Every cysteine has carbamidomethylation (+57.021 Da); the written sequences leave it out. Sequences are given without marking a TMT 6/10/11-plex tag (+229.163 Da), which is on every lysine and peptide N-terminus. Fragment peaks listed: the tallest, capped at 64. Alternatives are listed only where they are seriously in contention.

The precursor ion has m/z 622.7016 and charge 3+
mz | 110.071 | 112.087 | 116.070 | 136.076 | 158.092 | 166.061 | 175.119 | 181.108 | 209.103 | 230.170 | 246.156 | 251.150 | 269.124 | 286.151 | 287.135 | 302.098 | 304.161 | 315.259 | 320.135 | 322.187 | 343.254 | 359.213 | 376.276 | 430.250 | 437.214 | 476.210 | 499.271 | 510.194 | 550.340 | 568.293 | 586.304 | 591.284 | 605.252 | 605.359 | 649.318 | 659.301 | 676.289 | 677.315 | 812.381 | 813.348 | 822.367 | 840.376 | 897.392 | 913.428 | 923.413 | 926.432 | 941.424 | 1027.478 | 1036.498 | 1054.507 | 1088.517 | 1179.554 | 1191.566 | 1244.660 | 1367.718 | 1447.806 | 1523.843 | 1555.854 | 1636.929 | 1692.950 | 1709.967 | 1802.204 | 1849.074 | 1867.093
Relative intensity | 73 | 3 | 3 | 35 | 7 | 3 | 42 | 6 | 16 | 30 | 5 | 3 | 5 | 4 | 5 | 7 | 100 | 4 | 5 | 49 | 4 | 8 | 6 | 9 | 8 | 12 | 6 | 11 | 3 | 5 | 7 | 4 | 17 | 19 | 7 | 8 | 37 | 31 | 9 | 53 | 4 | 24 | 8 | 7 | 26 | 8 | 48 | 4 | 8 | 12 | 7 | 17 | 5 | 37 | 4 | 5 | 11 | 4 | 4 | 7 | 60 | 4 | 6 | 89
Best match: ISGGKENTASSK (about even)
Fragment matches:
mz,ion
230.17,whole tag
315.26,a1
343.25,b1
376.28,y1
550.34,y3
1523.84,y11

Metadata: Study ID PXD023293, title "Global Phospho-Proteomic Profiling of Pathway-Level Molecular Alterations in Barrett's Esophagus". The analysed material came from Homo sapiens. The sample: material: esophageal biopsy; multiplexed: Barrett's esophagus, paired adjacent normal and non-Barrett's control biopsies. Protease used: trypsin. Measured on Q Exactive HF-X. Where isotope peaks gave a fragment's charge, it was converted to its singly charged m/z.